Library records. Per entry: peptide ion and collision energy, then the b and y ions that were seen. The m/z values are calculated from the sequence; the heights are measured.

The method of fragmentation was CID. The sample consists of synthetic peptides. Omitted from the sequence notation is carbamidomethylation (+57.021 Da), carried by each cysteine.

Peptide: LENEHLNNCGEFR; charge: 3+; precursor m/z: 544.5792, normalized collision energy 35
mz 175.119 intensity 1 [y(1)]
mz 226.119 intensity 1 [y(3)^2]
mz 243.134 intensity 10 [b(2)]
mz 254.629 intensity 1 [y(4)^2]
mz 312.143 intensity 1 [b(5)^2]
mz 322.187 intensity 8 [y(2)]
mz 334.645 intensity 2 [y(5)^2]
mz 357.177 intensity 1 [b(3)]
mz 368.685 intensity 1 [b(6)^2]
mz 391.666 intensity 4 [y(6)^2]
mz 425.706 intensity 4 [b(7)^2]
mz 448.688 intensity 3 [y(7)^2]
mz 451.230 intensity 3 [y(3)]
mz 482.728 intensity 7 [b(8)^2]
mz 486.219 intensity 1 [b(4)]
mz 505.230 intensity 2 [y(8)^2]
mz 508.251 intensity 26 [y(4)]
mz 562.743 intensity 6 [b(9)^2]
mz 573.759 intensity 7 [y(9)^2]
mz 591.254 intensity 1 [b(10)^2]
mz 623.278 intensity 2 [b(5)]
mz 638.280 intensity 5 [y(10)^2]
mz 655.775 intensity 3 [b(11)^2]
mz 668.282 intensity 8 [y(5)]
mz 695.302 intensity 100 [y(11)^2]
mz 729.309 intensity 1 [b(12)^2]
mz 736.362 intensity 2 [b(6)]
mz 759.823 intensity 23 [y(12)^2]
mz 782.325 intensity 4 [y(6)]
mz 850.405 intensity 3 [b(7)]
mz 896.368 intensity 1 [y(7)]
mz 964.448 intensity 2 [b(8)]
mz 1009.452 intensity 1 [y(8)]
mz 1124.479 intensity 1 [b(9)]
mz 1146.511 intensity 1 [y(9)]
mz 1181.500 intensity 1 [b(10)]

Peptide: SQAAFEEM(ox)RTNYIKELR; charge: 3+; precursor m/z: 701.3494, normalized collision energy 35
mz 209.126 intensity 1 [y(3)^2]
mz 216.098 intensity 6 [b(2)]
mz 273.174 intensity 1 [y(4)^2]
mz 287.135 intensity 7 [b(3)]
mz 288.203 intensity 11 [y(2)]
mz 329.716 intensity 1 [y(5)^2]
mz 358.172 intensity 2 [b(4)]
mz 411.248 intensity 1 [y(6)^2]
mz 417.246 intensity 1 [y(3)]
mz 468.269 intensity 1 [y(7)^2]
mz 505.241 intensity 1 [b(5)]
mz 518.793 intensity 1 [y(8)^2]
mz 533.735 intensity 1 [b(9)^2]
mz 545.341 intensity 5 [y(4)]
mz 584.259 intensity 1 [b(10)^2]
mz 596.844 intensity 1 [y(9)^2]
mz 634.283 intensity 1 [b(6)]
mz 641.280 intensity 2 [b(11)^2]
mz 658.425 intensity 5 [y(5)]
mz 670.361 intensity 4 [y(10)^2]
mz 722.812 intensity 3 [b(12)^2]
mz 734.882 intensity 8 [y(11)^2]
mz 763.326 intensity 1 [b(7)]
mz 779.354 intensity 1 [b(13)^2]
mz 799.404 intensity 18 [y(12)^2]
mz 821.488 intensity 3 [y(6)]
mz 843.401 intensity 1 [b(14)^2]
mz 872.938 intensity 43 [y(13)^2]
mz 908.457 intensity 44 [y(14)^2]
mz 910.361 intensity 5 [b(8)]
mz 935.531 intensity 7 [y(7)]
mz 943.975 intensity 100 [y(15)^2]
mz 964.465 intensity 1 [b(16)^2]
mz 1008.004 intensity 1 [y(16)^2]
mz 1036.579 intensity 1 [y(8)]
mz 1066.462 intensity 1 [b(9)]
mz 1167.510 intensity 1 [b(10)]
mz 1192.680 intensity 1 [y(9)]
mz 1281.553 intensity 1 [b(11)]
mz 1444.616 intensity 1 [b(12)]
mz 1557.700 intensity 1 [b(13)]

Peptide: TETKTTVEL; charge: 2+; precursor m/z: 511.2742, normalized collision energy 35
mz 230.624 intensity 2 [b(4)^2]
mz 231.098 intensity 44 [b(2)]
mz 261.145 intensity 15 [y(2)]
mz 281.148 intensity 1 [b(5)^2]
mz 332.145 intensity 4 [b(3)]
mz 345.705 intensity 1 [y(6)^2]
mz 360.213 intensity 4 [y(3)]
mz 381.206 intensity 3 [b(7)^2]
mz 396.229 intensity 2 [y(7)^2]
mz 445.727 intensity 86 [b(8)^2]
mz 460.240 intensity 4 [b(4)]
mz 461.261 intensity 3 [y(4)]
mz 561.288 intensity 3 [b(5)]
mz 562.308 intensity 5 [y(5)]
mz 662.336 intensity 7 [b(6)]
mz 690.403 intensity 9 [y(6)]
mz 761.404 intensity 53 [b(7)]
mz 791.451 intensity 100 [y(7)]
mz 890.447 intensity 44 [b(8)]
mz 920.494 intensity 1 [y(8)]

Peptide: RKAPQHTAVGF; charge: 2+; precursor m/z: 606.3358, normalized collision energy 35
mz 223.108 intensity 5 [y(2)]
mz 285.203 intensity 3 [b(2)]
mz 316.164 intensity 1 [y(6)^2]
mz 322.176 intensity 4 [y(3)]
mz 356.240 intensity 6 [b(3)]
mz 359.709 intensity 2 [b(6)^2]
mz 393.213 intensity 5 [y(4)]
mz 410.233 intensity 7 [b(7)^2]
mz 428.719 intensity 2 [y(8)^2]
mz 445.751 intensity 24 [b(8)^2]
mz 453.293 intensity 1 [b(4)]
mz 464.238 intensity 3 [y(9)^2]
mz 494.261 intensity 6 [y(5)]
mz 495.286 intensity 100 [b(9)^2]
mz 523.796 intensity 45 [b(10)^2]
mz 528.285 intensity 3 [y(10)^2]
mz 581.352 intensity 12 [b(5)]
mz 631.320 intensity 5 [y(6)]
mz 718.411 intensity 12 [b(6)]
mz 759.378 intensity 1 [y(7)]
mz 819.458 intensity 5 [b(7)]
mz 856.431 intensity 8 [y(8)]
mz 890.495 intensity 4 [b(8)]
mz 927.468 intensity 2 [y(9)]
mz 989.564 intensity 2 [b(9)]
mz 1046.585 intensity 1 [b(10)]
mz 1055.563 intensity 2 [y(10)]

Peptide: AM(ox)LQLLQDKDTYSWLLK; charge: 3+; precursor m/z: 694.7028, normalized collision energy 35
mz 219.080 intensity 4 [b(2)]
mz 260.197 intensity 1 [y(2)]
mz 280.184 intensity 1 [y(4)^2]
mz 323.700 intensity 1 [y(5)^2]
mz 332.164 intensity 4 [b(3)]
mz 373.281 intensity 1 [y(3)]
mz 405.231 intensity 1 [y(6)^2]
mz 455.755 intensity 1 [y(7)^2]
mz 460.222 intensity 2 [b(4)]
mz 513.269 intensity 1 [y(8)^2]
mz 529.289 intensity 1 [b(9)^2]
mz 559.360 intensity 2 [y(4)]
mz 573.307 intensity 6 [b(5)]
mz 577.316 intensity 6 [y(9)^2]
mz 586.803 intensity 4 [b(10)^2]
mz 634.830 intensity 6 [y(10)^2]
mz 637.326 intensity 7 [b(11)^2]
mz 646.392 intensity 5 [y(5)]
mz 686.391 intensity 5 [b(6)]
mz 698.859 intensity 1 [y(11)^2]
mz 718.858 intensity 1 [b(12)^2]
mz 755.401 intensity 18 [y(12)^2]
mz 762.374 intensity 1 [b(13)^2]
mz 809.456 intensity 8 [y(6)]
mz 811.943 intensity 20 [y(13)^2]
mz 814.449 intensity 2 [b(7)]
mz 855.414 intensity 1 [b(14)^2]
mz 875.972 intensity 24 [y(14)^2]
mz 910.503 intensity 4 [y(7)]
mz 911.956 intensity 4 [b(15)^2]
mz 932.514 intensity 100 [y(15)^2]
mz 1006.032 intensity 1 [y(16)^2]
mz 1025.530 intensity 4 [y(8)]
mz 1057.571 intensity 1 [b(9)]
mz 1153.625 intensity 1 [y(9)]
mz 1172.598 intensity 1 [b(10)]
mz 1268.652 intensity 1 [y(10)]
mz 1273.646 intensity 1 [b(11)]
mz 1396.711 intensity 1 [y(11)]
mz 1436.709 intensity 1 [b(12)]

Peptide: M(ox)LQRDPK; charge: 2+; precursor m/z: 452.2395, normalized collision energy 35
mz 147.113 intensity 2 [y(1)]
mz 244.166 intensity 58 [y(2)]
mz 273.147 intensity 1 [b(4)^2]
mz 322.180 intensity 1 [y(5)^2]
mz 359.193 intensity 1 [y(3)]
mz 378.722 intensity 1 [y(6)^2]
mz 389.185 intensity 1 [b(3)]
mz 515.294 intensity 2 [y(4)]
mz 545.286 intensity 1 [b(4)]
mz 643.352 intensity 1 [y(5)]
mz 660.313 intensity 100 [b(5)]
mz 756.436 intensity 1 [y(6)]
mz 757.366 intensity 1 [b(6)]

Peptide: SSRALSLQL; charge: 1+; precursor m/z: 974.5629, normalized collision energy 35
mz 331.172 intensity 19 [b(3)]
mz 373.245 intensity 2 [y(3)]
mz 402.210 intensity 8 [b(4)]
mz 460.277 intensity 2 [y(4)]
mz 515.294 intensity 13 [b(5)]
mz 573.361 intensity 3 [y(5)]
mz 602.326 intensity 10 [b(6)]
mz 644.398 intensity 3 [y(6)]
mz 715.410 intensity 33 [b(7)]
mz 800.499 intensity 22 [y(7)]
mz 843.468 intensity 100 [b(8)]
mz 887.531 intensity 9 [y(8)]

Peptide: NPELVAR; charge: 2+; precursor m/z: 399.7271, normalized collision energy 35
mz 175.119 intensity 18 [y(1)]
mz 212.103 intensity 37 [b(2)]
mz 229.658 intensity 1 [y(4)^2]
mz 246.156 intensity 75 [y(2)]
mz 341.146 intensity 32 [b(3)]
mz 342.706 intensity 16 [y(6)^2]
mz 345.224 intensity 91 [y(3)]
mz 454.230 intensity 30 [b(4)]
mz 458.309 intensity 100 [y(4)]
mz 553.298 intensity 11 [b(5)]
mz 587.351 intensity 66 [y(5)]
mz 624.335 intensity 7 [b(6)]
mz 684.404 intensity 6 [y(6)]

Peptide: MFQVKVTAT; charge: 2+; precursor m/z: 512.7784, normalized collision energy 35
mz 191.103 intensity 4 [y(2)]
mz 260.160 intensity 1 [y(5)^2]
mz 279.116 intensity 13 [b(2)]
mz 292.150 intensity 2 [y(3)]
mz 317.673 intensity 1 [b(5)^2]
mz 367.207 intensity 1 [b(6)^2]
mz 373.724 intensity 8 [y(7)^2]
mz 391.219 intensity 4 [y(4)]
mz 407.175 intensity 20 [b(3)]
mz 417.731 intensity 7 [b(7)^2]
mz 447.258 intensity 3 [y(8)^2]
mz 453.249 intensity 100 [b(8)^2]
mz 506.243 intensity 10 [b(4)]
mz 519.314 intensity 6 [y(5)]
mz 618.382 intensity 24 [y(6)]
mz 634.338 intensity 5 [b(5)]
mz 733.407 intensity 6 [b(6)]
mz 746.441 intensity 31 [y(7)]
mz 834.454 intensity 15 [b(7)]
mz 893.509 intensity 3 [y(8)]
mz 905.491 intensity 25 [b(8)]

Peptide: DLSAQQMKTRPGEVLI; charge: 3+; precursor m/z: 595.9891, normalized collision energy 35
mz 229.118 intensity 3 [b(2)]
mz 245.186 intensity 4 [y(2)]
mz 316.150 intensity 1 [b(3)]
mz 344.254 intensity 1 [y(3)]
mz 387.187 intensity 1 [b(4)]
mz 392.240 intensity 1 [y(7)^2]
mz 442.764 intensity 1 [y(8)^2]
mz 451.724 intensity 1 [b(8)^2]
mz 473.297 intensity 1 [y(4)]
mz 502.247 intensity 1 [b(9)^2]
mz 506.811 intensity 2 [y(9)^2]
mz 530.318 intensity 4 [y(5)]
mz 572.331 intensity 3 [y(10)^2]
mz 580.298 intensity 5 [b(10)^2]
mz 627.371 intensity 3 [y(6)]
mz 628.824 intensity 1 [b(11)^2]
mz 636.361 intensity 1 [y(11)^2]
mz 643.305 intensity 1 [b(6)]
mz 657.335 intensity 2 [b(12)^2]
mz 700.390 intensity 3 [y(12)^2]
mz 721.856 intensity 7 [b(13)^2]
mz 735.909 intensity 3 [y(13)^2]
mz 771.391 intensity 53 [b(14)^2]
mz 774.345 intensity 2 [b(7)]
mz 779.424 intensity 36 [y(14)^2]
mz 783.472 intensity 1 [y(7)]
mz 827.933 intensity 100 [b(15)^2]
mz 835.967 intensity 2 [y(15)^2]
mz 884.520 intensity 1 [y(8)]
mz 902.440 intensity 1 [b(8)]
mz 1003.488 intensity 1 [b(9)]
mz 1012.615 intensity 1 [y(9)]
mz 1143.655 intensity 1 [y(10)]
mz 1159.589 intensity 1 [b(10)]
mz 1271.714 intensity 1 [y(11)]
mz 1313.663 intensity 1 [b(12)]